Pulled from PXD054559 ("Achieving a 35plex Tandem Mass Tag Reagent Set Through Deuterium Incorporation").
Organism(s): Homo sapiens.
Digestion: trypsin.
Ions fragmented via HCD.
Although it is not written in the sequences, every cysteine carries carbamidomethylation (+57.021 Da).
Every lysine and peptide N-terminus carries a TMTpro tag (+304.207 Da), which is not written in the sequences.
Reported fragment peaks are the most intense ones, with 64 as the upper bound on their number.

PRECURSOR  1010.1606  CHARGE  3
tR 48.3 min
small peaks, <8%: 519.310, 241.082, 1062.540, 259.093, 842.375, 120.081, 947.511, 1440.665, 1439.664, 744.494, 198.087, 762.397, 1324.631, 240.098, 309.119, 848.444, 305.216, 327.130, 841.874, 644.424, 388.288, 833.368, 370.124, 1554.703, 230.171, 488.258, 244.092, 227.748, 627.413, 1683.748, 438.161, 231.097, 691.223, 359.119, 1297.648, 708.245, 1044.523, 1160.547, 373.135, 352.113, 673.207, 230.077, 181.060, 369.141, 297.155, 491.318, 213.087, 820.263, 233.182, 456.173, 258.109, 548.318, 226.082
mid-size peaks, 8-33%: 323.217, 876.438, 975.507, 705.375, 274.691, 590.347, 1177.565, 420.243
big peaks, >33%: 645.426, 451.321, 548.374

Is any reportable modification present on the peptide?
None to report.

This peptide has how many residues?
It contains 22 residues.

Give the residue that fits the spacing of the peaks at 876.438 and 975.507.
A difference of 99.069 is observed; it matches valine (V), residue mass 99.068.

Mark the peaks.
  451.321 y1 +K
  548.374 y2 +P
  274.691 y2++
  645.426 y3 +P
  323.217 y3++
  744.494 y4 +V
  420.243 b1 +D
  519.310 b2 +V
  590.347 b3 +A
  705.375 b4 +D
  762.397 b5 +G
  876.438 b6 +N
  975.507 b7 +V
  1062.540 b8 +S
  1177.565 b9 +D
  1324.631 b10 +F
  1439.664 b11 +D
  627.413 y3-H2O
  1044.523 b8-H2O
  1160.547 b9-NH3
  491.318 a2
  848.444 a6
  947.511 a7
  226.082 int. NE-H2O
  230.077 int. DN
  231.097 int. EE-CO
  240.098 int. EQ-H2O
  241.082 int. EE-H2O
  244.092 int. NE
  258.109 int. EQ
  259.093 int. EE
  359.119 int. DNE
  373.135 int. NEE
  120.081 immonium F
  305.216 tag ion
  1440.665 b11 M+1

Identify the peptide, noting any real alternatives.
DVADGNVSDFDNEEEEQSVPPK, probability 99%

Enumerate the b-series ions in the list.
b1, b2, b3, b4, b5, b6, b7, b8, b9, b10 and b11.

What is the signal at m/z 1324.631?
The peak at m/z 1324.631 is b10: the first 10 residues (DVADGNVSDF), charge 1+.

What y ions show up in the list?
y1, y2, y3 and y4.

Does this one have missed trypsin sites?
No site was missed.